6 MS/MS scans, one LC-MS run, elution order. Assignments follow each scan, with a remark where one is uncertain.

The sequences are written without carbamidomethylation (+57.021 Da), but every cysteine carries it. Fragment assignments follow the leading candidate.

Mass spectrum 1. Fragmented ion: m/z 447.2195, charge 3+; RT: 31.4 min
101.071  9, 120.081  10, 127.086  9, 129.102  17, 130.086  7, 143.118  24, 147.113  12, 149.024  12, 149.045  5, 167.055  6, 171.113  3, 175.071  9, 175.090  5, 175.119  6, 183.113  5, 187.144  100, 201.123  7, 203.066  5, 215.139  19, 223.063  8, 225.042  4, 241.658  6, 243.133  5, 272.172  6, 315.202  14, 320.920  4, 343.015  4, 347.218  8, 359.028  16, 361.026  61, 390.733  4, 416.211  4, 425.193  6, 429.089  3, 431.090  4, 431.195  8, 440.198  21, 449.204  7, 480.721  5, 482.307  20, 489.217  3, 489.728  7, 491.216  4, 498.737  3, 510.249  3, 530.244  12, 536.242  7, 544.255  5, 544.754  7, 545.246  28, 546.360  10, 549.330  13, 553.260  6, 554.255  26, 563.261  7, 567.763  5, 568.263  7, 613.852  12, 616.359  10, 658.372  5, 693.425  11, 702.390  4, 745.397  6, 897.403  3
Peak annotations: y1 +K at 147.113, y3 +PA at 315.202, y8 at 897.403, y8^2 at 449.204, y9^2 +V at 498.737, y10^2 +E at 563.261, b2 +TI at 215.139, y1-H2O at 129.102, y1-NH3 at 130.086, y2-NH3 at 201.123, y8-H2O^2 at 440.198, y9-H2O^2 at 489.728, y10-H2O^2 at 554.255, a2 at 187.144
Candidates:
1. TIEVSAERDPAK, carrying an aluminium ion in place of three protons (+23.958 Da) at an undetermined site, tentative, 40%
2. another sequence or form, tentative, 60%

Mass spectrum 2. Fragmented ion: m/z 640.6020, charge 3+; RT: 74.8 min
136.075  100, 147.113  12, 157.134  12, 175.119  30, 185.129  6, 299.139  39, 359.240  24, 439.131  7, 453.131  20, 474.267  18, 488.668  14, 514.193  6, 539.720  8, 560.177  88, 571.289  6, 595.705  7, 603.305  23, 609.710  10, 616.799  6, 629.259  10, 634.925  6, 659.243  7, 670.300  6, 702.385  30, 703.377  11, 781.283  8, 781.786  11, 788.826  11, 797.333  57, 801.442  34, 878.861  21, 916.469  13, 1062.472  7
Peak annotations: y1 +R at 175.119, y3 +IA at 359.240, y4 +D at 474.267, y5 +E at 603.305, y6 +V at 702.385, y7 +V at 801.442, y8 +D at 916.469, y14^2 at 797.333, y15^2 +Y at 878.861, b7^2 at 453.131, b9^2 +VD at 560.177, b10^2 +V at 609.710, b11^2 +V at 659.243, b13^2 +ED at 781.283, y14-NH3^2 at 788.826, a2 at 299.139, prec-NH3^3 at 634.925, int. IA-CO at 157.134, int. IA at 185.129, imm. Y at 136.075, b13^2 isotope at 781.786
Candidates:
1. YYGGCEHVDVVEDIAR and a calcium ion in place of two protons (+37.947 Da), position not fixed by the fragments, good, 90%
Protein's organism: Bacillus atrophaeus

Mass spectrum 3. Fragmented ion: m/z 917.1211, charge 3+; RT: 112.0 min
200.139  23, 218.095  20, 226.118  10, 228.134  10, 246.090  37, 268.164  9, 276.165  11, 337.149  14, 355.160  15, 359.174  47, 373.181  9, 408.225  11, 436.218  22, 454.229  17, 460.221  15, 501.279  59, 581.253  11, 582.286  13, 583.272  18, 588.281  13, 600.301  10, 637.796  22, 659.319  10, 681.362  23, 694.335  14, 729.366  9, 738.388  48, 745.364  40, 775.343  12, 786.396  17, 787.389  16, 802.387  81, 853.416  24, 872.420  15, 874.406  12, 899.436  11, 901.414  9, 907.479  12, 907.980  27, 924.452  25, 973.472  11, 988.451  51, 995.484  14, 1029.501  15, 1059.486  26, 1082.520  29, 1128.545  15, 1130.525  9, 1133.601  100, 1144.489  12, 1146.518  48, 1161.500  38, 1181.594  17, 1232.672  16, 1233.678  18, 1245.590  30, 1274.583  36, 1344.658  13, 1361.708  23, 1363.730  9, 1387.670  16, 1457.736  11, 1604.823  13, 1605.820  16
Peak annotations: y7 at 872.420, y8 +T at 973.472, b3 +SDR at 359.174, b10-NH3 at 1146.518, b11-NH3 at 1274.583, b11-NH3^2 at 637.796
Candidates:
1. SDRFEDVSLNQWLALTPHGFMQR with an M+2 precursor, tentative, 40%
2. another sequence or form, tentative, 60%

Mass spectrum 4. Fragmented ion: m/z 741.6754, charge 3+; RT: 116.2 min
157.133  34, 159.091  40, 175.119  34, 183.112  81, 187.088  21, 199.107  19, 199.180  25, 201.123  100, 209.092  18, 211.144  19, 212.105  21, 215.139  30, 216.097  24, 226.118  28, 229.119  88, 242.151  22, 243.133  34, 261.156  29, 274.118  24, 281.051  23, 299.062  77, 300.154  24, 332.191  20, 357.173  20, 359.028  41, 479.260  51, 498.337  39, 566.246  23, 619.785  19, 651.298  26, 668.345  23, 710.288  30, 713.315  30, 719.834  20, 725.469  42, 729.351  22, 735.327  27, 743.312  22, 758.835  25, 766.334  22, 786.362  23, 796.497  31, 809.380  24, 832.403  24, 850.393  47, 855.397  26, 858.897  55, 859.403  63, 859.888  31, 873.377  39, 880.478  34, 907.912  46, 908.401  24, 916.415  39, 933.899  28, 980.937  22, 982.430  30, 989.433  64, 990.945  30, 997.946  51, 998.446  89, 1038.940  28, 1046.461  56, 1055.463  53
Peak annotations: y2 +NK at 261.156, y3 +A at 332.191, y4 +F at 479.260, y6 +GD at 651.298, y7 +D at 766.334, y17^2 at 916.415, y18^2 +Y at 997.946, y19^2 +D at 1055.463, b2 +LD at 229.119, y17-NH3^2 at 907.912, y18-NH3^2 at 989.433, y19-H2O^2 at 1046.461, a2 at 201.123, y18^2 isotope at 998.446
Candidates:
1. LDYDTSGLLLLTNDGDFANK with a calcium ion in place of two protons (+37.947 Da) (unlocalised), tentative, 40%
2. another sequence or form, tentative, 60%

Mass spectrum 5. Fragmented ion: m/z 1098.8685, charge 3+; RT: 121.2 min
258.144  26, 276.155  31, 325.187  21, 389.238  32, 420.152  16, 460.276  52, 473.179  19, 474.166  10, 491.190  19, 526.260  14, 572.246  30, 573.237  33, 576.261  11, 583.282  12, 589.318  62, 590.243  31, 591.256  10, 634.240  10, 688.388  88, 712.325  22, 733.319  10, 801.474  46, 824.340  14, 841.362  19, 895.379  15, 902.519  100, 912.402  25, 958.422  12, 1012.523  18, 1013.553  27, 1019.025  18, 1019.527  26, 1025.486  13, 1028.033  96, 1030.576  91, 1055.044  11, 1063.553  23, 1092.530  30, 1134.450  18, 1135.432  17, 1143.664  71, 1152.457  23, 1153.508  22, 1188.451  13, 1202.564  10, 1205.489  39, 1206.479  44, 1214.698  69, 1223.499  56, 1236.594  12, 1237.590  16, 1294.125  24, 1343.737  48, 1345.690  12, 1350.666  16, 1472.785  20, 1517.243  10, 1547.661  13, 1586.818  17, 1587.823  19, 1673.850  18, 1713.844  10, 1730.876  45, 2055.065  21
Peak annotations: y22^2 at 1237.590, y23^2 +L at 1294.125, y24^2 +I at 1350.666, y27^2 +PVH at 1517.243, b9 at 1019.527, b5-NH3 at 576.261, prec-NH3^3 at 1092.530
Candidates:
1. QMPVHILAEAAYSIEEEMAATPADFFVRR with an M+2 precursor, tentative, 55%
2. Q(deam)MPVHILAEAAYSIEEEMAATPADFFVRR with an M+1 precursor, speculative, 5%
3. another sequence or form, tentative, 40%

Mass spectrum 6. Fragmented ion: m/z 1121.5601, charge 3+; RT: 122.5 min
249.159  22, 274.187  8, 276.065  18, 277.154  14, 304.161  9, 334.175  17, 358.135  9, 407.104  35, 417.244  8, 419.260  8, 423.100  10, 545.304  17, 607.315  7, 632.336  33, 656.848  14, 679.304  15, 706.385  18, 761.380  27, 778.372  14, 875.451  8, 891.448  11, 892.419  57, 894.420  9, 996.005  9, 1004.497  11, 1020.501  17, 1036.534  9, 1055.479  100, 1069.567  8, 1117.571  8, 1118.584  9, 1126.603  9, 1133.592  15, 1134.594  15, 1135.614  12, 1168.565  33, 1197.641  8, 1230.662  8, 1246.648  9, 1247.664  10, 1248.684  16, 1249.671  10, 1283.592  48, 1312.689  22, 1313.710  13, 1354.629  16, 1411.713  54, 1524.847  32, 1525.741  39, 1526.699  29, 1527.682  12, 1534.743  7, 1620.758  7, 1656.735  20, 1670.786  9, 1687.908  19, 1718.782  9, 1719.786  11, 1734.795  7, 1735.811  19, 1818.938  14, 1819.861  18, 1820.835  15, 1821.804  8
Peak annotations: y2 +ER at 304.161, y3 +L at 417.244, y5 +GA at 545.304, y6 +S at 632.336, y7 +E at 761.380, y8 +M at 892.419, y9 +Y at 1055.479, y10 +I at 1168.565, y11 +D at 1283.592, y12 +A at 1354.629, b2 +YL at 277.154, b3 +G at 334.175, b13 at 1312.689, b13^2 at 656.848, b15 +VL at 1524.847, b16 +Y at 1687.908, a2 at 249.159
Candidates:
1. YLGLTASVIHAADVLYM(ox)N(deam)GADIYMESGALER with an M+2 precursor, tentative, 45%
2. YLGLTASVIHAADVLYM(ox)NGADIYMESGALER with an M+3 precursor, tentative, 45%
Protein's organism: Bacillus atrophaeus

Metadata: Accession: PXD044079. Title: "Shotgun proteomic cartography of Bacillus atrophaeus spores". The biological material was derived from Bacillus atrophaeus ATCC 9372. Cleavage enzyme: trypsin. Analysis was carried out on Q Exactive HF.